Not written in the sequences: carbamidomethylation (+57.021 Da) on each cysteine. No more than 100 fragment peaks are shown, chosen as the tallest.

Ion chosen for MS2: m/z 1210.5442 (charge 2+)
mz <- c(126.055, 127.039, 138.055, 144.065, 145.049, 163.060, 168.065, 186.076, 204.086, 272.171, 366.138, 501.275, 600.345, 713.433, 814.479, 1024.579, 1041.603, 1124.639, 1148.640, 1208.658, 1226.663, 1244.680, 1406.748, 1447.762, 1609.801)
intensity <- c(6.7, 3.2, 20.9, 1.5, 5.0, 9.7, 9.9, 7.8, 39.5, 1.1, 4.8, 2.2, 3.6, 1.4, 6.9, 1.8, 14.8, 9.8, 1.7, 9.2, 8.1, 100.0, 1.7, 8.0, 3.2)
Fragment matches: 272.171 -> y2; 501.275 -> y5; 600.345 -> y6; 713.433 -> y7; 814.479 -> y8; 138.055 -> HexNAc fragment oxonium; 144.065 -> HexNAc fragment oxonium; 168.065 -> HexNAc-2H2O oxonium; 186.076 -> HexNAc-H2O oxonium; 204.086 -> HexNAc oxonium; 366.138 -> HexHexNAc oxonium; 1041.603 -> Y0; 1244.680 -> Y1; 1447.762 -> Y2; 1609.801 -> Y3
Assignment: N(HexNAc2Hex6)ITIVTGAPR
Reliability: probable, 90%
Competing matches: -
Modified residues: an N-glycan of composition HexNAc2Hex6 on N1; Elemental formula: C97H166N16O54; Theoretical neutral mass: 2419.0735 Da; Matched intensity: 80%; Measured neutral mass: 2419.074 Da; Order taken from the database: N1-I2, T6-A8, P9-R10

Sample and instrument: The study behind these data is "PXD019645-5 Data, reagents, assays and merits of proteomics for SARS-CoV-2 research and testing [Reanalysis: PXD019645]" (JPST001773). Proteins were subjected to digestion with trypsin. For these measurements the instrument was Orbitrap Fusion Lumos.